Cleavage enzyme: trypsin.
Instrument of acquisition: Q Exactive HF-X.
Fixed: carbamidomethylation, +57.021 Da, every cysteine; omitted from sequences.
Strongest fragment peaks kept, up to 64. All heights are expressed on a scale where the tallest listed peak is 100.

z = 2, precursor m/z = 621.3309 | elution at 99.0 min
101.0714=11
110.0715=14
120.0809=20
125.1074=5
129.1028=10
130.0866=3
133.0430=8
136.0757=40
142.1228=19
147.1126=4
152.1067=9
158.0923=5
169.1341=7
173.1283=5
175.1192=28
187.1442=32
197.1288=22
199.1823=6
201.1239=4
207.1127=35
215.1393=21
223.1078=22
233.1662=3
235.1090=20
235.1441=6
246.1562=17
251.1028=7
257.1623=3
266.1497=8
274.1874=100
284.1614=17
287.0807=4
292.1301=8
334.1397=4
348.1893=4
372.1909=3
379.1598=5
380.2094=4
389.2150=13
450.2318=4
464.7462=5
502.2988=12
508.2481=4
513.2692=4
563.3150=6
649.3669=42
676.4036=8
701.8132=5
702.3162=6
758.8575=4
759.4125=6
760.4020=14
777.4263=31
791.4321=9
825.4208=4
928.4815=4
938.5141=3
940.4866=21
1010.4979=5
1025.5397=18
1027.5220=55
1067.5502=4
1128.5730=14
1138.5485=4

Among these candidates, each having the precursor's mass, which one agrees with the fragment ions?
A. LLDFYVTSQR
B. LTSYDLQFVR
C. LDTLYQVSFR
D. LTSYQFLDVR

D (LTSYQFLDVR).

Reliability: 99%
Assignments:
mz,ion
175.1192,y1
274.1874,y2
389.2150,y3
502.2988,y4
649.3669,y5
777.4263,y6
940.4866,y7
1027.5220,y8
1128.5730,y9
215.1393,b2
1067.5502,b9
158.0923,y1-NH3
257.1623,y2-NH3
372.1909,y3-NH3
759.4125,y6-H2O
760.4020,y6-NH3
380.2094,y6-H2O^2
1010.4979,y8-NH3
197.1288,b2-H2O
284.1614,b3-H2O
187.1442,a2
223.1078,internal-SY-CO
251.1028,internal-SY
292.1301,internal-YQ
379.1598,internal-SYQ
101.0714,imm. Q
120.0809,imm. F
136.0757,imm. Y